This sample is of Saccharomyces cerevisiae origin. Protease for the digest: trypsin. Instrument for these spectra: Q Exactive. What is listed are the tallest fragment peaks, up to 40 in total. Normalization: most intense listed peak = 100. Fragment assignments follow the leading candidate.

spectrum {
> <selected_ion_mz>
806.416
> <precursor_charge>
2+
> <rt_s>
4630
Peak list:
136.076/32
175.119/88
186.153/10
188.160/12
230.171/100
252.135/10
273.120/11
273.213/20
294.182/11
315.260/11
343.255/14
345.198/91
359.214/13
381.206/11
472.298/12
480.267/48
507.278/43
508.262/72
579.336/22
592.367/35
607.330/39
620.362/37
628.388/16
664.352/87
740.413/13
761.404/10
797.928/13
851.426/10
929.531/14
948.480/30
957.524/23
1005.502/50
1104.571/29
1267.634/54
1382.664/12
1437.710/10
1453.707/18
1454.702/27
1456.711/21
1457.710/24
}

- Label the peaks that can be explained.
  Imm-Y at 136.076 | y1 at 175.119 | whole tag at 230.171 | int GPP at 252.135 | y2-NH3 at 273.120 | int PPV at 294.182 | b1 at 345.198 | a2 at 480.267 | b2 at 508.262 | a3 at 579.336 | b3 at 607.330 | b4 at 664.352 | b5 at 761.404 | y7 at 851.426 | a7 at 929.531 | y8 at 948.480 | b7 at 957.524 | y9 at 1005.502 | y10 at 1104.571 | y11 at 1267.634 | b11 at 1437.710

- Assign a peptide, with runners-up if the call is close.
  (+229.16)-DYVGPPVYTTDR (confident)

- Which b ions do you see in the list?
  b1, b2, b3, b4, b5, b7 and b11.

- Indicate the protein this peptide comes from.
  Lon protease homolog, mitochondrial (PIM1, P36775), residues 908 to 919.

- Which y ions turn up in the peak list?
  y1, y7, y8, y9, y10 and y11.